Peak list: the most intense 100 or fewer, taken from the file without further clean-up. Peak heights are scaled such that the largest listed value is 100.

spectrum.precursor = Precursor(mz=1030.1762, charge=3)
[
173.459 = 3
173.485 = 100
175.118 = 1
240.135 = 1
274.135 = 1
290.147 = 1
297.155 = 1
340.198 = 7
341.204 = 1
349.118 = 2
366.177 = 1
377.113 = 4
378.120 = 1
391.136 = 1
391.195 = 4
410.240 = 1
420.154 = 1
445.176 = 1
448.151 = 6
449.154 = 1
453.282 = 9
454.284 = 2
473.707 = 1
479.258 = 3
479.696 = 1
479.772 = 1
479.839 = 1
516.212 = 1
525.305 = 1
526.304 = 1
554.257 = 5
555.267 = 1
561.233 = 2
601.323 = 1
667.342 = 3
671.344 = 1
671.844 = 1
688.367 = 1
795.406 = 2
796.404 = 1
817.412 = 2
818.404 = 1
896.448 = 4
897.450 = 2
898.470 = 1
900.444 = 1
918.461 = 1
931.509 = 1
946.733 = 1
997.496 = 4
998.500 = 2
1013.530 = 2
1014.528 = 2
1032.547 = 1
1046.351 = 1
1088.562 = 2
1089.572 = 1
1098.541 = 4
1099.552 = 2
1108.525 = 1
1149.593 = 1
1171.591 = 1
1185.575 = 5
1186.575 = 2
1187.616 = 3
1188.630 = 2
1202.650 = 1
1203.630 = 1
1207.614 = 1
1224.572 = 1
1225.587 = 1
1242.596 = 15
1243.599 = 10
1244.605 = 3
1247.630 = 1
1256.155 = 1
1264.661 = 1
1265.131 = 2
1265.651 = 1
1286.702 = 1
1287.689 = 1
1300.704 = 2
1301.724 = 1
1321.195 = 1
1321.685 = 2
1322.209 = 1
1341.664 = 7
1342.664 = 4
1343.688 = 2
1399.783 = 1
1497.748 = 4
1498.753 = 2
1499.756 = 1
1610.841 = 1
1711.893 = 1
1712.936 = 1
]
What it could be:
1. GC[+47.9847]PAALPLSNLYETLGVVGSTTTQLYTDR	0.85
2. something unlisted	0.15
Formula: C133H214N34O48S
Calculated mass: 3087.5070 Da
Share of listed intensity explained: 38%
Backbone bonds with an ion: 18 of 28
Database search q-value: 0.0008
Observed mass: 3087.507 Da
Order not shown by the fragments: G1-A4, P7-E13, G16-V17
Annotation: y11 1242.596 | y11 iso1 1243.599 | y12 1341.664 | b5 448.151 | y4 554.257 | y10 1185.575 | y3 391.195 | y8 997.496 | y12 iso1 1342.664 | y7 896.448 | y14 1497.748 | y9 1098.541 | b4 377.113 | y11 iso2 1244.605 | y5 667.342 | y14 iso1 1498.753 | y8 iso1 998.500 | y10 iso1 1186.575 | y7 iso1 897.450 | y9 iso1 1099.552 | y6 795.406 | b6 561.233 | a4 349.118 | y1 175.118 | y24 2+ 1321.195 | internal PLSNL 525.305 | y6 iso1 796.404 | a5 420.154 | internal PLSNLY 688.367 | b5 iso1 449.154 | y15 1610.841 | b4 iso1 378.120 | y2 290.147 | internal PAA 240.135 | y14 iso2 1499.756 | internal PLSNL iso1 526.304 | y16 1711.893 | y22-NH3 2+ 1207.614

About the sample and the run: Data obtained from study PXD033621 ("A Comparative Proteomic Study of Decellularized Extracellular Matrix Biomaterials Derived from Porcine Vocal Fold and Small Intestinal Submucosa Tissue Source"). Sample origin: Sus scrofa. Sample conditions: material: small intestinal submucosa; treatment: decellularized (commercial). Digestion: trypsin. Acquisition was done on Orbitrap Fusion.